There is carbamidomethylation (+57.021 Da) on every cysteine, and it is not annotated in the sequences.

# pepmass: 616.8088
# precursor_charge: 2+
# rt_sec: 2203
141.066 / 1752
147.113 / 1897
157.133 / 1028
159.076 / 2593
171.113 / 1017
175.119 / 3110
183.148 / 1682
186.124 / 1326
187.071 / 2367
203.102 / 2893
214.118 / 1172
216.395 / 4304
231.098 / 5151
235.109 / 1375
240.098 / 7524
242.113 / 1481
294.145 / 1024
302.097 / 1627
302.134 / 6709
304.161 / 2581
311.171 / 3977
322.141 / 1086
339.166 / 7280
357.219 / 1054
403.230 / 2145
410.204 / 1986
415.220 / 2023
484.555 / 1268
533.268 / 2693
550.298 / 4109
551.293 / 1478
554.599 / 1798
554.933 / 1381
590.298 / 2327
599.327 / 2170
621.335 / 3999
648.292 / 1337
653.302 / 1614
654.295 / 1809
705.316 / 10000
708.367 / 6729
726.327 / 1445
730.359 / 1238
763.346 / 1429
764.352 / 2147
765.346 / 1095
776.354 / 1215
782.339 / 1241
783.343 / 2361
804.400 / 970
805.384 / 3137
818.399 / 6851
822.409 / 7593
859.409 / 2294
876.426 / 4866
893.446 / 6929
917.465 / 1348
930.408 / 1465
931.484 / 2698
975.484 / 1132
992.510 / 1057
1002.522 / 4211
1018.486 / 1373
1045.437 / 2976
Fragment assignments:
175.119,y1 +R
533.268,y4 +EQT
648.292,y5 +D
705.316,y6 +G
818.399,y7 +L
931.484,y8 +L
1002.522,y9 +A
231.098,b2 +TE
302.134,b3 +A
415.220,b4 +L
203.102,a2
302.097,GDE internal
ID: TEALLGDEQTR
Chance of being right: 99%
Modified residues: none
Elemental formula: C50H85N15O21
Precursor mass error: -1.1 ppm
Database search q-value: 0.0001
Protein: Ribosome binding protein 1 (RRBP1, F1MDC1)
Protein positions: 1439-1449
Residues whose order the peaks leave open: T1-E2, E8-T10

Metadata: Taxonomy: Bos taurus. Sample details: material: testes parenchyma. Proteolysis was carried out with trypsin. Spectra were recorded on Q Exactive using HCD fragmentation.